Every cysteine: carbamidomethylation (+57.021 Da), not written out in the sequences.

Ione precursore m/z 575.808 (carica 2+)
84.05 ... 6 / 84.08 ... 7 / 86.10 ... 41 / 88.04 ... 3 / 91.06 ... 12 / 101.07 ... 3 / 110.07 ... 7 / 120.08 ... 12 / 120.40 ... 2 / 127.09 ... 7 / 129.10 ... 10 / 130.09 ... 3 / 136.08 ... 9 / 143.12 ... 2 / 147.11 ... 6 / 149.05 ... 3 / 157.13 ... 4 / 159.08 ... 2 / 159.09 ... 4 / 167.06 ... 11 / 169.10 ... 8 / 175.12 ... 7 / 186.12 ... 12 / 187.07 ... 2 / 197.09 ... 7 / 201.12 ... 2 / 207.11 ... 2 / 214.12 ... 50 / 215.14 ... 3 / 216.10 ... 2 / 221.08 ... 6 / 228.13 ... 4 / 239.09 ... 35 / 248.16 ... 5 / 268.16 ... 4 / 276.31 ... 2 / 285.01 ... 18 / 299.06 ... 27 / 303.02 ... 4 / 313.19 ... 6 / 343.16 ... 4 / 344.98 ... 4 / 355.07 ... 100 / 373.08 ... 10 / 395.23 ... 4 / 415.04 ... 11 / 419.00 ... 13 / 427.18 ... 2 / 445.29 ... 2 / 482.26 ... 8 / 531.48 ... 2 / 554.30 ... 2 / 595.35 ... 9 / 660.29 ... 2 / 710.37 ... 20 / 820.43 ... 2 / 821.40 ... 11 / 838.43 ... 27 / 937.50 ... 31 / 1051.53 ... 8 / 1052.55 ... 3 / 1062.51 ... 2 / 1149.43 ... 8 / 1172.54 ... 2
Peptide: VNVQDLSFTK (0.99)
Modified residues: none; Elemental formula: C51H83N13O17; Monoisotopic mass: 1149.6030 Da; Matched intensity: 45%; Bonds covered: 8 of 9; Protein's organism: Pseudomonas aeruginosa; Measured neutral mass: 1149.601 Da
Peaks accounted for:
| m/z | ion |
|---|---|
| 147.11 | y1 |
| 248.16 | y2 |
| 395.23 | y3 |
| 482.26 | y4 |
| 595.35 | y5 |
| 710.37 | y6 |
| 838.43 | y7 |
| 937.50 | y8 |
| 214.12 | b2 |
| 313.19 | b3 |
| 129.10 | y1-H2O |
| 130.09 | y1-NH3 |
| 820.43 | y7-H2O |
| 821.40 | y7-NH3 |
| 197.09 | b2-NH3 |
| 186.12 | a2 |
| 201.12 | int LS |
| 228.13 | int VQ |
| 343.16 | int VQD |
| 84.05 | immonium Q-NH3 |
| 84.08 | immonium K-NH3 |
| 86.10 | immonium L/I |
| 88.04 | immonium D |
| 101.07 | immonium Q |
| 120.08 | immonium F |

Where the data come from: Taxonomy: Pseudomonas aeruginosa BWHPSA046. Sample details: strain: PAO1; material: total cell lysate; extract: streptavidin enrichment of desthiobiotin-clicked proteins. The proteins had been digested by trypsin. Note that the instrument was Q Exactive Plus. Where isotope peaks gave a fragment's charge, it was converted to its singly charged m/z.